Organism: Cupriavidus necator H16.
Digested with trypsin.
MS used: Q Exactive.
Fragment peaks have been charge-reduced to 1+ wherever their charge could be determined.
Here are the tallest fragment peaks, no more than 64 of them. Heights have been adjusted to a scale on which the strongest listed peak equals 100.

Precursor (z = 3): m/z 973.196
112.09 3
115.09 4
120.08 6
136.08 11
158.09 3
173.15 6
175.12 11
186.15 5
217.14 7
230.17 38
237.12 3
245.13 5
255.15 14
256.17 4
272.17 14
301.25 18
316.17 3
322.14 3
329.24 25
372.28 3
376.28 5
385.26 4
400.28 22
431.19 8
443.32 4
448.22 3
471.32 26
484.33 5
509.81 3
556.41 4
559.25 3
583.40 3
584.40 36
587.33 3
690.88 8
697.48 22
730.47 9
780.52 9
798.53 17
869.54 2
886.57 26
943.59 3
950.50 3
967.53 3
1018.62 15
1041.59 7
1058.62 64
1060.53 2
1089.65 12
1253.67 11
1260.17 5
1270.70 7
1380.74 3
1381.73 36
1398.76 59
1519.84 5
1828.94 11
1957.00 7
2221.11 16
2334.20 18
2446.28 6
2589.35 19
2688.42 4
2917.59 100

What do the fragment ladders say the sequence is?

The neutral mass calculated from the precursor m/z 973.196 and charge 3+ is 2916.566 Da.

Start at 19.018 (water plus a proton) and follow the y series from the C-terminus:
y1 175.12: +156.10 = R
y2 272.17: +97.05 = P
y3 385.26: +113.09 = L/I
y4 484.33: +99.07 = V
y5 583.40: +99.07 = V
y6 730.47: +147.07 = F
y7 886.57: +156.10 = R
y9 1058.62: +172.05 = a mass that would fit D + G
y11 1270.70: +212.08 = a mass that would fit D + P
y12 1398.76: +128.06 = Q
y? 1828.94: +430.18 = an unassigned stretch
y? 1957.00: +128.06 = a mass that would fit Q, or A + G
y? 2221.11: +264.11 = a mass that would fit T + Y
y? 2334.20: +113.09 = L/I
y? 2589.35: +255.15 = a mass that would fit R + V
Step from the final y ion to the whole peptide (MH+): 328.22 = V with the terminal +229.16

b series from the N-terminal end, starting value H+ (1.007):
b1 329.24: +328.23 = V with the terminal +229.16
b2 400.28: +71.04 = A
b3 471.32: +71.04 = A
b4 584.40: +113.08 = L/I
b5 697.48: +113.08 = L/I
b6 798.53: +101.05 = T
b8 1018.62: +220.09 = a mass that would fit G + Y
b9 1089.65: +71.03 = A
b? 1519.84: +430.19 = an unassigned stretch

The complement of y 1957.00 lies 163.05 from b 798.53: Y
The complement of y 1957.00 lies 57.04 from b 1018.62: G

That gives (+229.16)-VAALLTYGA[430.19]Q[212.08][172.05]RFVVLPR; these steps do not settle the rest. Leu and Ile weigh the same, so both are written L.

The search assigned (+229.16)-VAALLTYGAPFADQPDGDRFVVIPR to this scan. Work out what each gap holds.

The gap of 430.19 is PFAD, calculated 430.185.
The gap of 212.08 is PD, calculated 212.080.
The gap of 172.05 is GD, calculated 172.048.
Its calculated mass is 2916.570 Da, and the precursor gives 2916.566.

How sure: 99%
Fragment matches:
175.12  y1
272.17  y2
385.26  y3
484.33  y4
583.40  y5
730.47  y6
886.57  y7
1058.62  y9
587.33  y10++
1270.70  y11
1398.76  y12
1828.94  y16
950.50  y17++
1957.00  y18
1060.53  y19++
2221.11  y20
2334.20  y21
2589.35  y24
329.24  b1
400.28  b2
471.32  b3
584.40  b4
697.48  b5
798.53  b6
1018.62  b8
1089.65  b9
1519.84  b13
158.09  y1-NH3
255.15  y2-NH3
869.54  y7-NH3
1041.59  y9-NH3
1253.67  y11-NH3
1380.74  y12-H2O
1381.73  y12-NH3
690.88  y12-H2O++
780.52  b6-H2O
943.59  b7-H2O
301.25  a1
372.28  a2
443.32  a3
556.41  a4
967.53  precursor-NH3+++
2917.59  precursor
217.14  int. PF-CO
245.13  int. PF
256.17  int. AAL
316.17  int. APF
322.14  int. TYG
431.19  int. PFAD
559.25  int. PFADQ
112.09  immonium R-NH3
120.08  immonium F
136.08  immonium Y
230.17  tag ion